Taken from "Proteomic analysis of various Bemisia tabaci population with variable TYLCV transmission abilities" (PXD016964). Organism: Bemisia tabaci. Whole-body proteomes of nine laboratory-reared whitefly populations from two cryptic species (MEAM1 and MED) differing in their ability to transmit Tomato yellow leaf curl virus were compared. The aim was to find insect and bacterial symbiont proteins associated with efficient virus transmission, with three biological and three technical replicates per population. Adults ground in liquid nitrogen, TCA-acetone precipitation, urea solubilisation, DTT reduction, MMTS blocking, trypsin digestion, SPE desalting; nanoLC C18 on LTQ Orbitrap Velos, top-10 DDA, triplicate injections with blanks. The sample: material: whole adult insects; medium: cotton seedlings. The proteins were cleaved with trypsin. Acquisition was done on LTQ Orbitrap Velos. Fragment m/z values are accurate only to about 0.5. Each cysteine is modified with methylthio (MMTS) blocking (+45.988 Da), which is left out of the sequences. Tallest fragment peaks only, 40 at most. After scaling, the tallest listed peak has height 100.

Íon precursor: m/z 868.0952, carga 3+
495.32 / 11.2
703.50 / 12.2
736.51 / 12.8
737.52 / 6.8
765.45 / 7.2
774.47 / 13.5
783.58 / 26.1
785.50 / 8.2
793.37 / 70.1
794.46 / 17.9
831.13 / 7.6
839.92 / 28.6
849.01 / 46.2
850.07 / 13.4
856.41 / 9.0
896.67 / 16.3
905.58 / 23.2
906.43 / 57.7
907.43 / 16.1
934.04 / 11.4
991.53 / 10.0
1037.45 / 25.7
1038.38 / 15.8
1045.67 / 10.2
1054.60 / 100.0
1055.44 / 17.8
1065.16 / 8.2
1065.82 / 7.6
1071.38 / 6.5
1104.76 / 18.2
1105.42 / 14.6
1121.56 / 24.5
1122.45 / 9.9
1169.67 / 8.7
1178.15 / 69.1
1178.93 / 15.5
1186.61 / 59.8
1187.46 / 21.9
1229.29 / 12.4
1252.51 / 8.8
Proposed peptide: MVYTPEEAKETASQMIGDFLITK (99%)
Modifications: none
Molecular formula: C115H184N26O38S2
Monoisotopic mass: 2601.2706 Da
Explained intensity: 78%
Backbone bonds with an ion: 12 of 22
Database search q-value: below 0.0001
From protein: Succinate--CoA ligase [ADP-forming] subunit beta, mitochondrial (BEMITA_LOCUS5325, A0A9P0A829)
Location: 109-131
Taxon: Bemisia tabaci
Fragment assignments: y6 736.51, y7 793.37, y8 906.43, y9 1037.45, y11 1252.51, y19++ 1054.60, y20++ 1105.42, y21++ 1186.61, b4 495.32, b14++ 783.58, b15++ 849.01, b16++ 905.58, b17++ 934.04, b18++ 991.53, b19++ 1065.16, b20++ 1121.56, b21++ 1178.15, y19-H2O++ 1045.67, b14-H2O++ 774.47, b15-H2O++ 839.92, y6 M+1 737.52, y7 M+1 794.46, y8 M+1 907.43, y9 M+1 1038.38